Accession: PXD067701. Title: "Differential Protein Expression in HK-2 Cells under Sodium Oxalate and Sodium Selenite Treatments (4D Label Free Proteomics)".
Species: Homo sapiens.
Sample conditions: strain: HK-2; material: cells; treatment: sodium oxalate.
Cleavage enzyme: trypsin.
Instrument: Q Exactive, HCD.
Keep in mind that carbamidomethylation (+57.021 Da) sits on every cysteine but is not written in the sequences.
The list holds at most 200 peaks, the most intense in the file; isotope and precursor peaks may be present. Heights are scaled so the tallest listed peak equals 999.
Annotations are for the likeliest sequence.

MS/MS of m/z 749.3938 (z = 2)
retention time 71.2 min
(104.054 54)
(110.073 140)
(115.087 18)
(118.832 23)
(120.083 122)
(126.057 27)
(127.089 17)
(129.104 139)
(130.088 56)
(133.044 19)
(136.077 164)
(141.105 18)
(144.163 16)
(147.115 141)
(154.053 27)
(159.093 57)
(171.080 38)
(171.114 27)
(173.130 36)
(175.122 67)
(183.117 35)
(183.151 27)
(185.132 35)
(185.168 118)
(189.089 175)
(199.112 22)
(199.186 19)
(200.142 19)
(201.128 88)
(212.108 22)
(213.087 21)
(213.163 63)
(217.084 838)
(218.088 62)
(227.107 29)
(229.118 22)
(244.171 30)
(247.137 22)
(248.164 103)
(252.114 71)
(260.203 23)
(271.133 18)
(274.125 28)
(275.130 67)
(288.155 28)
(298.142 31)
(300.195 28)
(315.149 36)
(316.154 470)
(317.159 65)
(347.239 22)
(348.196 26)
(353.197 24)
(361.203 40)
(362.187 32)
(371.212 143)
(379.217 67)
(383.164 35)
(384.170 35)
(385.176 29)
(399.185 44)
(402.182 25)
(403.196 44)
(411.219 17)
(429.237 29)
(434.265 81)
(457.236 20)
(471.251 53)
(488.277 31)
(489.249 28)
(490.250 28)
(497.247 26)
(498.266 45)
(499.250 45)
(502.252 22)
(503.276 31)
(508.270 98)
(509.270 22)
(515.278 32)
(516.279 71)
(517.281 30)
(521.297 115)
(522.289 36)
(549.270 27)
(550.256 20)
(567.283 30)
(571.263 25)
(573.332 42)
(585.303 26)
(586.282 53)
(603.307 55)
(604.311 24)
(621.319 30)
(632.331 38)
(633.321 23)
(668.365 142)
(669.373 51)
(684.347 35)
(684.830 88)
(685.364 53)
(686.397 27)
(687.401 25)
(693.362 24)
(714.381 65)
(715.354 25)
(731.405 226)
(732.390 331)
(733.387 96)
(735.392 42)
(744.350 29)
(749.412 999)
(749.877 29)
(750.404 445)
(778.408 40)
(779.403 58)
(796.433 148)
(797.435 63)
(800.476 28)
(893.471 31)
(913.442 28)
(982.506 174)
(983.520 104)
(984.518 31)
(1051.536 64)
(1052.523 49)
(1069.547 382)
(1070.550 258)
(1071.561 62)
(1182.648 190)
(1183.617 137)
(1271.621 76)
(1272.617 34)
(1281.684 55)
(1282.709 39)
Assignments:
mz,ion
147.115,y(1)
248.164,y(2)
347.239,y(3)
434.265,y(4)
521.297,y(5)
668.365,y(6)
796.433,y(7)
982.506,y(8)
1069.547,y(9)
1182.648,y(10)
1281.684,y(11)
217.084,b(2)
316.154,b(3)
429.237,b(4)
516.279,b(5)
129.104,y(1)-H2O
130.088,y(1)-NH3
778.408,y(7)-H2O
779.403,y(7)-NH3
1051.536,y(9)-H2O
1052.523,y(9)-NH3
298.142,b(3)-H2O
498.266,b(5)-H2O
684.347,b(6)-H2O
189.089,a(2)
288.155,a(3)
488.277,a(5)
185.168,int(VL-CO)
213.163,int(VL)
300.195,int(VLS)
315.149,int(WQ)
384.170,int(SWQ-H2O)
402.182,int(SWQ)
120.083,Imm-F
159.093,Imm-W
218.088,b(2) 13C
317.159,b(3) 13C
517.281,b(5) 13C
669.373,y(6) 13C
797.435,y(7) 13C
1070.550,y(9) 13C
1071.561,y(9) 13C2
Best candidate: SEVLSWQFSSVTK [confident]
Formula: C68H104N16O22
Calculated mass: 1496.7511 Da
Cleavages seen: 11 of 12
Neutral mass: 1496.773 Da